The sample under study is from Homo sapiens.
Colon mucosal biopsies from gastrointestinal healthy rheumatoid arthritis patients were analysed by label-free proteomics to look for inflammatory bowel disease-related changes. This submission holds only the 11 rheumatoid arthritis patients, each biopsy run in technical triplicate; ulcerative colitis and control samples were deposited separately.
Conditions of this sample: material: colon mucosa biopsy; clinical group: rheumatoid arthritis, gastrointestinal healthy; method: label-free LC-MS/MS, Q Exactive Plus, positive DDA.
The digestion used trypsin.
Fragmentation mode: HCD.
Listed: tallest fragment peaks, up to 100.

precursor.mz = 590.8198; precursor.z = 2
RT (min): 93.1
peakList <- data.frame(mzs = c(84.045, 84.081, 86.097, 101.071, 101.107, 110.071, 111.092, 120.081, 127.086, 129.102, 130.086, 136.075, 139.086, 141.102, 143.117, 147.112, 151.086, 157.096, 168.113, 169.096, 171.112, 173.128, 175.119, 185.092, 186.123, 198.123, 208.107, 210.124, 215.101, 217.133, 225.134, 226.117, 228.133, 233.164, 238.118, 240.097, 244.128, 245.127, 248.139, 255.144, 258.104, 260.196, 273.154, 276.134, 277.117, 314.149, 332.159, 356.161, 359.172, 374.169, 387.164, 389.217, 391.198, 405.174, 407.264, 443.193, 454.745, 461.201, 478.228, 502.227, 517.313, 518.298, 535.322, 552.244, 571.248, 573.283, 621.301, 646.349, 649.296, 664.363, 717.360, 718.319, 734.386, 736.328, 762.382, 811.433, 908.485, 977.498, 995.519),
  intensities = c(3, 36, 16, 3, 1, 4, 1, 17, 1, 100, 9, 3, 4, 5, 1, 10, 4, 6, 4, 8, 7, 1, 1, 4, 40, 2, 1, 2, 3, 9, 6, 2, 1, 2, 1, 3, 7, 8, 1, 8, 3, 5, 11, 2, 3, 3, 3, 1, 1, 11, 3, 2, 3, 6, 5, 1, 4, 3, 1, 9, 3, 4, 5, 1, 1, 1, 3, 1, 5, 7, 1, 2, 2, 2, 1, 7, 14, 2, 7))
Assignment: GKSPFEQFLK
Match probability: 0.99
PTMs: none | Chemical formula: C56H85N13O15 | Monoisotopic mass: 1179.6288 Da | Precursor error: -3.2 ppm | Intensity explained: 76% | From protein: Protein FAM3D (FAM3D, Q96BQ1) | Position in protein: 189-198 | Taxon: Homo sapiens | Observed mass: 1179.625 Da | Stretches of unproven order: G1-K2
Peak assignments:
84.05	immonium E-H2O
84.08	immonium K-NH3
86.10	immonium L/I
101.07	immonium Q
101.11	immonium K
120.08	immonium F
129.10	y1-H2O
130.09	y1-NH3
147.11	y1
168.11	b2-H2O
169.10	b2-NH3
186.12	b2
255.14	b3-H2O
260.20	y2
273.15	b3
314.15	int(SPF-H2O)
332.16	int(SPF)
356.16	int(PFE-H2O)
374.17	int(PFE)
387.16	int(FEQ-H2O)
389.22	int(QFL)
405.17	int(FEQ)
407.26	y3
454.75	y7++
461.20	int(SPFE)
502.23	int(PFEQ)
517.31	y4-H2O
518.30	y4-NH3
535.32	y4
552.24	int(FEQF)
646.35	y5-H2O
649.30	int(PFEQF)
664.36	y5
762.38	int(PFEQFL)
811.43	y6
908.49	y7
977.50	y8-H2O
995.52	y8